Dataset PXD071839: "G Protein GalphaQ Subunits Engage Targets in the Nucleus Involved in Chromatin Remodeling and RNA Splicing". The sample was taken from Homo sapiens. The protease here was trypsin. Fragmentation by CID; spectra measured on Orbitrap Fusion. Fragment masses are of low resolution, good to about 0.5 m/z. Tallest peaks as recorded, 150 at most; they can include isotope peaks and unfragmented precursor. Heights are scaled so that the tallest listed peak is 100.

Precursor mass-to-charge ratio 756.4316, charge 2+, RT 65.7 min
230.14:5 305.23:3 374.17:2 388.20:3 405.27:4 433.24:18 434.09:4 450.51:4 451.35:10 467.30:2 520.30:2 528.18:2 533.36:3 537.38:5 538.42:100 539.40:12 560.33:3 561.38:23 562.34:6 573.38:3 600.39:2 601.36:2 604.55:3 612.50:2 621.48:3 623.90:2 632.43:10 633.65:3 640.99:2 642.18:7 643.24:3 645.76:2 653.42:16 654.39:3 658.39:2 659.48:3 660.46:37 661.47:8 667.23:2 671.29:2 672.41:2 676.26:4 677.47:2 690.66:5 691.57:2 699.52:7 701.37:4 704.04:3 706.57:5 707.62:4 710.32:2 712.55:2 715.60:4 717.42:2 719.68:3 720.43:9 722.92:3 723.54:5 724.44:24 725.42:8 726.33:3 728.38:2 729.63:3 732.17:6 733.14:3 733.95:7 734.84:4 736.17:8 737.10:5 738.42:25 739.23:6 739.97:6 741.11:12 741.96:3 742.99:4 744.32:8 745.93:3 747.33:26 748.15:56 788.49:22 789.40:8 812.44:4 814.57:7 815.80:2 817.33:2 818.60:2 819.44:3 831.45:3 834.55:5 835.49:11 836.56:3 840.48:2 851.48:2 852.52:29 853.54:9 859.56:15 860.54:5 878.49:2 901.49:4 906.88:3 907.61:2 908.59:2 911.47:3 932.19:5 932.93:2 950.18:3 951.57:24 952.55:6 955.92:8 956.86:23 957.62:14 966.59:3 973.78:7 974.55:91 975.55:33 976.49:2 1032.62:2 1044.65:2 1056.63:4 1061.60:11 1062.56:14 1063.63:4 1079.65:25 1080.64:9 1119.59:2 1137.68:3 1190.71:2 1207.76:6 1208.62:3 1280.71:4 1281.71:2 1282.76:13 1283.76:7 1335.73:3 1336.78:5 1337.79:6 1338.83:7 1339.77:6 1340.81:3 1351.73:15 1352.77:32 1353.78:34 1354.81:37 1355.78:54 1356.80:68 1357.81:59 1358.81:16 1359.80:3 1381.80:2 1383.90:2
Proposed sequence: [TMTpro]-QQVQADSK[TMTpro]
Probability correct: 0.99
Elemental formula: C52[13C]14H112N14[15N]4O21 | Theoretical neutral mass: 1510.8601 Da | Error: -7.5 ppm | Intensity explained: 44% | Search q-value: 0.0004 | Source protein: Syntaxin-binding protein 4 (STXBP4, Q6ZWJ1) | Taxon: Homo sapiens | Observed mass: 1510.849 Da | Stretches of unproven order: none
Peak assignments:
y1: 451.35
y2: 538.42
y3: 653.42
y4: 724.44
y5: 852.52
y6: 951.57
y7: 1079.65
b1: 433.24
b2: 561.38
b3: 660.46
b4: 788.49
b5: 859.56
b6: 974.55
b7: 1061.60
y5-H2O: 834.55
y5-NH3: 835.49
y7-NH3: 1062.56
b7-NH3: 1044.65
a1: 405.27
a2: 533.36
a3: 632.43
prec-H2O++: 747.33
b1 13C: 434.09
y2 13C: 539.40
b2 13C: 562.34
y3 13C: 654.39
b3 13C: 661.47
y4 13C: 725.42
b4 13C: 789.40
y5-NH3 13C: 836.56
y5 13C: 853.54
b5 13C: 860.54
y6 13C: 952.55
b6 13C: 975.55
y7-NH3 13C: 1063.63
y7 13C: 1080.64